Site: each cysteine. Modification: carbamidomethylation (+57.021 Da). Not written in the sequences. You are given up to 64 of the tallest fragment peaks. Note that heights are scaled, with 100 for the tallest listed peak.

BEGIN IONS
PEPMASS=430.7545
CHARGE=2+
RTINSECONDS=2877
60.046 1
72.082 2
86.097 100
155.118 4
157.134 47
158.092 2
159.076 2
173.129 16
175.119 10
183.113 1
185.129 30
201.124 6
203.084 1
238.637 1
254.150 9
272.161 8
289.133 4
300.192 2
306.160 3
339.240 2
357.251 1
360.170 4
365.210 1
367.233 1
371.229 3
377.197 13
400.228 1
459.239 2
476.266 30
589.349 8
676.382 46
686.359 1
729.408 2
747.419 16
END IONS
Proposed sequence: LASIVAMR
Certainty: 99%
Other candidates: n/a
PTMs: none | Molecular formula: C37H69N11O10S | Matched intensity: 97% | Bonds covered: 7 of 7 | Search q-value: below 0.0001 | Measured neutral mass: 859.494 Da
Ions assigned: 86.10 (imm L/I), 157.13 (a2), 676.38 (y6), 476.27 (y4), 185.13 (b2), 173.13 (int(SI-28)), 747.42 (y7), 377.20 (y3), 175.12 (y1), 254.15 (b3-18), 272.16 (b3), 589.35 (y5), 201.12 (int(SI)), 289.13 (y2-17), 360.17 (y3-17), 306.16 (y2), 371.23 (int(ASIV)), 729.41 (y7-18), 300.19 (int(SIV)), 158.09 (y1-17), 72.08 (imm V), 459.24 (y4-17), 159.08 (int(AS)), 365.21 (y7-18^2), 367.23 (b4-18), 203.08 (int(AM)), 238.64 (y4^2), 60.05 (imm S), 183.11 (int(SI-18))

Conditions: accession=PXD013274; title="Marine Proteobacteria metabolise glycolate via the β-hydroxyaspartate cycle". The origin of the sample is Paracoccus denitrificans PD1222. Experimental condition: strain: PD1222; material: cells; time: mid-exponential phase; extract: SDS lysate, tryptic peptides (SP3). Proteolytic enzyme: trypsin. Run on Q Exactive.